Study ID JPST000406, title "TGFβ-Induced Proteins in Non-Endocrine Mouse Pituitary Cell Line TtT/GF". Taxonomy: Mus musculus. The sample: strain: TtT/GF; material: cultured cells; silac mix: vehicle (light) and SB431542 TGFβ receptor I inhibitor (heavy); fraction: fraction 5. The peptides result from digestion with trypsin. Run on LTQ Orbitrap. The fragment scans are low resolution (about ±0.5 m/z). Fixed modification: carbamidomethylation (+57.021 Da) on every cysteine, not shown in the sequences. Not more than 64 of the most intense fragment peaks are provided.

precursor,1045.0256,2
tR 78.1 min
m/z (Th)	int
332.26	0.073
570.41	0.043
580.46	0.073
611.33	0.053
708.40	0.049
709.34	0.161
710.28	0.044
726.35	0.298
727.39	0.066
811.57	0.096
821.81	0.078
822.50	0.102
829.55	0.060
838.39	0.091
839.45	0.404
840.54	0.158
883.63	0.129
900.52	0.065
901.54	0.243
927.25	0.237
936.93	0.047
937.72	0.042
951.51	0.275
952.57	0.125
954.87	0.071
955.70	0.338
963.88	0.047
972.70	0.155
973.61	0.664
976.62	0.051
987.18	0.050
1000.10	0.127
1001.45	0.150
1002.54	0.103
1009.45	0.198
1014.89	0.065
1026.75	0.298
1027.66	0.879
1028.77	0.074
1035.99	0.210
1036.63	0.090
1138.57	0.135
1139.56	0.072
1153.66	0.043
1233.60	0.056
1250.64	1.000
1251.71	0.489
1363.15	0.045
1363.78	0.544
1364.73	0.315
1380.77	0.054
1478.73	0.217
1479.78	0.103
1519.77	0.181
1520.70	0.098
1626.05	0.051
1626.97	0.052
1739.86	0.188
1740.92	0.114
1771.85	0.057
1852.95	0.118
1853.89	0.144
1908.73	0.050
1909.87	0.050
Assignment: HVINFDLPSDIEEYVHR(+6)
Match probability: 0.99
Modified residues: a heavy SILAC label on R17 | Backbone bonds with an ion: 12 of 16 | Observed mass: 2088.037 Da | Stretches of unproven order: N4-F5, S9-D10, Y14-V15, H16-R17
What each peak is: 332.26 [b3-H2O], 580.46 [y4], 611.33 [b5], 708.40 [b6-H2O], 709.34 [y5 or b6-NH3], 726.35 [b6], 727.39 [b6 iso1], 811.57 [a7], 822.50 [b7-NH3], 838.39 [y6], 839.45 [b7], 840.54 [b7 iso1], 927.25 [y15(2+)], 951.51 [y7], 952.57 [y7 iso1], 976.62 [y16(2+)], 1035.99 [precursor-H2O(2+)], 1138.57 [b10], 1139.56 [b10 iso1], 1153.66 [y9], 1250.64 [y10], 1363.78 [y11], 1364.73 [y11 iso1], 1380.77 [b12], 1478.73 [y12], 1479.78 [y12 iso1], 1739.86 [y14], 1740.92 [y14 iso1], 1771.85 [b15], 1852.95 [y15], 1853.89 [y15 iso1]